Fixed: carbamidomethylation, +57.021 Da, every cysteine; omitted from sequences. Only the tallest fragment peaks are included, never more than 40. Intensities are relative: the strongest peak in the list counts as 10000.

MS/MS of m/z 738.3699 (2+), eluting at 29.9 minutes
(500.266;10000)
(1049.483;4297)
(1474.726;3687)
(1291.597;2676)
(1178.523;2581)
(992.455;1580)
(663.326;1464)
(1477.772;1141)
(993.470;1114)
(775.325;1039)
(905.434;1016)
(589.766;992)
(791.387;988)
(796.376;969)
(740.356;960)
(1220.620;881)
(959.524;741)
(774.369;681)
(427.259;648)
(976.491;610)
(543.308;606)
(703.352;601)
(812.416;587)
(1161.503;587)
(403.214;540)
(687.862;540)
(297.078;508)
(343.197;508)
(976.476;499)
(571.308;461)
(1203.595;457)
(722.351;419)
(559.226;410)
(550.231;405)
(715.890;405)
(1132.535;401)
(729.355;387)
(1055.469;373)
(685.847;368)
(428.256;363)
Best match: ALIEGSNQYPPMR
Probability: 0.99
Runners-up: none
Matched intensity: 64%; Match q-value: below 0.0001; Source protein: Aspartate aminotransferase (CCNA_00775, A0A0H3C4K9); Location: 49-61; Species: Caulobacter vibrioides; Measured neutral mass: 1474.725 Da; Residues the ladder does not order: A1-L2, P11-R13
Ion assignments: 403.21 (y3), 427.26 (b4), 500.27 (y4), 571.31 (b6), 589.77 (y10(2+)), 663.33 (y5), 729.36 (precursor-18(2+)), 774.37 (y6-17), 791.39 (y6), 796.38 (b8-17), 905.43 (y7), 976.48 (b9), 992.46 (y8), 1049.48 (y9), 1161.50 (y10-17), 1178.52 (y10), 1291.60 (y11)

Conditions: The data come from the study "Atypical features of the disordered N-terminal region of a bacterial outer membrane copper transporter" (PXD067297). The sample material stems from Caulobacter vibrioides NA1000. Conditions of this sample: strain: NA1000; medium: PYE. Proteins were digested with trypsin. Source instrument: timsTOF Pro.